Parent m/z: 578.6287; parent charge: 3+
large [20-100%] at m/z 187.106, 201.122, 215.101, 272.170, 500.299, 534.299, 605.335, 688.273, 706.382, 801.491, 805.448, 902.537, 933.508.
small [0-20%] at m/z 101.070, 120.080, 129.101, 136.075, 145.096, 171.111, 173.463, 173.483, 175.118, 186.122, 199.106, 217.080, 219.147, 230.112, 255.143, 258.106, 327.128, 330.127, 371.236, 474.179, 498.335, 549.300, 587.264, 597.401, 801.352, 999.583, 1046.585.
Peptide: DVDTQELQVTAYVPR (99%)
PTMs: none
Monoisotopic mass: 1732.8632 Da
Precursor neutral mass: 1732.864 Da
Order not shown by the fragments: D1-V2, T4-E6
Identified fragments:
- y1, 175.118
- y2, 272.170
- y3, 371.236
- y3 2+, 186.122
- y4, 534.299
- y5, 605.335
- y6, 706.382
- y7, 805.448
- y8, 933.508
- y9, 1046.585
- b2, 215.101
- b3, 330.127
- b6, 688.273
- b7, 801.352
- y2-NH3, 255.143
- a2, 187.106
- internal VT, 201.122
- internal DT, 217.080
- internal TQ, 230.112
- internal QE, 258.106
- internal DTQE, 474.179
- immonium Q, 101.070
- immonium Y, 136.075
Probably co-isolated: GVPTGFVLPIR (2+), giving y4 498.335, y5 597.401, y7 801.491, y8 902.537, y9 999.583

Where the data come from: The sample was taken from Labeo rohita. Proteolysis: trypsin. Recorded with HCD fragmentation (instrument: Orbitrap Fusion).